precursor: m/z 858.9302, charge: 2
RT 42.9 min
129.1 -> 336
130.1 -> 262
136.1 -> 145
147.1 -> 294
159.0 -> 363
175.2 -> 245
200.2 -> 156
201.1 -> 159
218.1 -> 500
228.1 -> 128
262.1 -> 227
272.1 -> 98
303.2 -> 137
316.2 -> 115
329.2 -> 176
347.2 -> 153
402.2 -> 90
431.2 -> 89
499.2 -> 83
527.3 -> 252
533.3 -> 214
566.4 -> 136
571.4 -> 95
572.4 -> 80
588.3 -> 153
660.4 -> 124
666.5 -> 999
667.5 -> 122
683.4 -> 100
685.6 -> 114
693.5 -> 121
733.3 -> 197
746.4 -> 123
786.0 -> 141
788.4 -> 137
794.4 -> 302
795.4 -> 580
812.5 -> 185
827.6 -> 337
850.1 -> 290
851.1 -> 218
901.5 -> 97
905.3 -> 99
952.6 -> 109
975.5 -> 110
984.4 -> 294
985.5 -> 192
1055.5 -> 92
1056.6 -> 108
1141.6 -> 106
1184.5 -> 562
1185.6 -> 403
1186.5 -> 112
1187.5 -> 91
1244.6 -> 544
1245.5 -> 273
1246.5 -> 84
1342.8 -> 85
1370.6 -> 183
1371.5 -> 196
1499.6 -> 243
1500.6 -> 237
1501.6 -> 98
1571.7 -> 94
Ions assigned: none made
First choice: none found
Measured neutral mass: 1715.846 Da

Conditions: Protein digestion was performed with trypsin. The peptide ions were fragmented by HCD; the mass spectrometer was Orbitrap Fusion. Low-resolution MS/MS; allow 0.5 m/z on fragment masses.